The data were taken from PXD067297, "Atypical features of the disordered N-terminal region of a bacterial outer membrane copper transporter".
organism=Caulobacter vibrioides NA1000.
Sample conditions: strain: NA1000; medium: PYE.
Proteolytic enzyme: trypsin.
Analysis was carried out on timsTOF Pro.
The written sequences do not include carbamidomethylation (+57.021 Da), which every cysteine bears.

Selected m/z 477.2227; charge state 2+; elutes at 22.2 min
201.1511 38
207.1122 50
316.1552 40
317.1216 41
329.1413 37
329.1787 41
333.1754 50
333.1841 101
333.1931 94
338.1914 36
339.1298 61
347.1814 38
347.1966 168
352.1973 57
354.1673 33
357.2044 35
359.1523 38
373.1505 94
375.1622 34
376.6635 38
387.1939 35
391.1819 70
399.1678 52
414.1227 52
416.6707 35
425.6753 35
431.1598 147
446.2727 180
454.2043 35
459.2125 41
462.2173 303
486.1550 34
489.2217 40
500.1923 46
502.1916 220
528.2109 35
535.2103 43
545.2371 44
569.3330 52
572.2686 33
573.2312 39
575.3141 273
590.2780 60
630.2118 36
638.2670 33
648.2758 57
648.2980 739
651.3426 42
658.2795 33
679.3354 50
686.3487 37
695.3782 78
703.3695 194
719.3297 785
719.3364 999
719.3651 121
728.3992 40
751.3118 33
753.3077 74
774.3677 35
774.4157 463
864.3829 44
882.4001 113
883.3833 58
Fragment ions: 207.1122 is a2, 329.1787 is y3-H2O, 347.1966 is y3, 373.1505 is AWD internal, 431.1598 is WDE internal, 462.2173 is y4, 502.1916 is AWDE internal, 648.2980 is y5, 719.3364 is y6, 864.3829 is y7-H2O, 882.4001 is y7
First choice: AYAWDEAK
Posterior probability: 0.99
Elemental formula: C44H60N10O14
Calculated monoisotopic mass: 952.4290 Da
Precursor error: +1.9 ppm
Explained intensity: 41%
Protein match: Oligoendopeptidase F (CCNA_03422, A0A0H3CEW3)
Order not shown by the fragments: E6-K8